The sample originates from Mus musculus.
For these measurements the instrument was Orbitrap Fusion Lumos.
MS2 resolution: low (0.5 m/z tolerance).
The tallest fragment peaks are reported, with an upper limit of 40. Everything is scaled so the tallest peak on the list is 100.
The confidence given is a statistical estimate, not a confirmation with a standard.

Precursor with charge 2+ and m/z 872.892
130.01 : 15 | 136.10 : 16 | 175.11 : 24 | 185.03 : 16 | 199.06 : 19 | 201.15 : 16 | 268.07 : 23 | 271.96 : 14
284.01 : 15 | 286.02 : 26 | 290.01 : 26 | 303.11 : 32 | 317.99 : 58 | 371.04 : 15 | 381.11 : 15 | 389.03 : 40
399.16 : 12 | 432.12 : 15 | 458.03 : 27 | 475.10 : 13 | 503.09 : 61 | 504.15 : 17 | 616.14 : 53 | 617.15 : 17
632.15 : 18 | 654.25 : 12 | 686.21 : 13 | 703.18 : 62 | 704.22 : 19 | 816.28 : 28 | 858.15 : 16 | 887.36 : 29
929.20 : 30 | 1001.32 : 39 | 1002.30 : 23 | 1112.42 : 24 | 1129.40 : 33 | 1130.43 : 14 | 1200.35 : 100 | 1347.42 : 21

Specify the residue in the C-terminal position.
Arginine (R).

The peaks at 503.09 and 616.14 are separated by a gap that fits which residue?
The two peaks differ by 113.05; this matches leucine or isoleucine (L/I), residue mass 113.08.

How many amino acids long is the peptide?
A total of 13 residues.

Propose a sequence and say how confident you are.
LVKT(ph)T(ph)LIEALM(ox)T(ph)R [very high, 99%]

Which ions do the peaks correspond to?
y1	175.11
a2	185.03
y3	503.09
y4	616.14
y4 13C	617.15
b5-NH3	686.21
b5	703.18
b5 13C	704.22
y6 or b6	816.28
y7	929.20
b9-NH3	1112.42
b9	1129.40
b9 13C	1130.43

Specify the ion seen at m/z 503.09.
m/z 503.09 is identified as y3, representing the last 3 residues (MTR), charge 1+.

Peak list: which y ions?
y1, y3, y4 and y7.

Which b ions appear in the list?
b5 and b9.